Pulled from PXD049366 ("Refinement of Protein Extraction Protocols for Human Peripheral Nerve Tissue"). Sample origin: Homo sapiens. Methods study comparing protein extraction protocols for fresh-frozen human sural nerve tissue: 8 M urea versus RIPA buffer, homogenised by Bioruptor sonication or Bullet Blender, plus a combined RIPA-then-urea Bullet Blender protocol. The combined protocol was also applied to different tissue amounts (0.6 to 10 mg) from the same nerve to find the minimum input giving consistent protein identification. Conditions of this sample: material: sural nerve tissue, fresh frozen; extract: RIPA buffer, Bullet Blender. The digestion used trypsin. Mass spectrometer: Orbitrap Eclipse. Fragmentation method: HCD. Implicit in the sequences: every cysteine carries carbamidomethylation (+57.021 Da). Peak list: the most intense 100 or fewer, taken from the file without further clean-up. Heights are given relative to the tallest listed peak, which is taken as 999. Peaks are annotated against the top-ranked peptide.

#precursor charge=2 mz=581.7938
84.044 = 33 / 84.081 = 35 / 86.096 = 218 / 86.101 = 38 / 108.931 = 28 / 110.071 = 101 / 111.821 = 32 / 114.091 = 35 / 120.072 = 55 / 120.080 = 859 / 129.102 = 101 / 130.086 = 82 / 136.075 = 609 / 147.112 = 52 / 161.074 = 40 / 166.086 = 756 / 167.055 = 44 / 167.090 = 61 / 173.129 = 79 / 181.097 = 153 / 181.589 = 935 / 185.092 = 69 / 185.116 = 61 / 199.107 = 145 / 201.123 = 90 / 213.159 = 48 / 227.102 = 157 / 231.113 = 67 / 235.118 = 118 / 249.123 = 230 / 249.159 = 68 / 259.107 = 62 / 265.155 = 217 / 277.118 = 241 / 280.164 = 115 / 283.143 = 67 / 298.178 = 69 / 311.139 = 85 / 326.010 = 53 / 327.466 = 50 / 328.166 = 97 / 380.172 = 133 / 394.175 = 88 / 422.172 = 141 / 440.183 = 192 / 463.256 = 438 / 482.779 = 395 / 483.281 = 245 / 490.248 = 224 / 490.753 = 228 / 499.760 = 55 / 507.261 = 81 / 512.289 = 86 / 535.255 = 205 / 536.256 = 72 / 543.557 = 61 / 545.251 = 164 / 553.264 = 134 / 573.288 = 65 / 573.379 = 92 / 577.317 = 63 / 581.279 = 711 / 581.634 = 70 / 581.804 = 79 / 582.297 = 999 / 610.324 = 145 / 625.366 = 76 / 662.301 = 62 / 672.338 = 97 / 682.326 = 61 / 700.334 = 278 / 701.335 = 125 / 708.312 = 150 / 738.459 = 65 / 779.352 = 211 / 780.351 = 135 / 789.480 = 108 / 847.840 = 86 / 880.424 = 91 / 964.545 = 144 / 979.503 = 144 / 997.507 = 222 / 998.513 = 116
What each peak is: {"166.086": "y1 +F", "265.155": "y2 +V", "463.256": "y4 +PT", "610.324": "y5 +F", "277.118": "b2 +EF", "440.183": "b3 +Y", "553.264": "b4 +L", "700.334": "b5 +F", "997.507": "b8 +PTV", "259.107": "b2-H2O", "422.172": "b3-H2O", "535.255": "b4-H2O", "682.326": "b5-H2O", "880.424": "b7-H2O", "249.123": "a2", "672.338": "a5", "173.129": "internal TV-CO", "181.097": "internal PT-H2O", "199.107": "internal PT", "201.123": "internal TV", "280.164": "internal PTV-H2O", "283.143": "internal FY-CO", "298.178": "internal PTV", "311.139": "internal FY", "84.044": "immonium E-H2O", "86.096": "immonium L/I", "120.080": "immonium F", "136.075": "immonium Y", "167.090": "y1 isotope", "536.256": "b4-H2O isotope", "701.335": "b5 isotope", "998.513": "b8 isotope"}
Peptide: EFYLFPTVF
How sure: 99%
Intensity explained: 46%; Organism: Homo sapiens; Peptide ends: one end was not made by the enzyme; Stretches of unproven order: E1-F2, P6-T7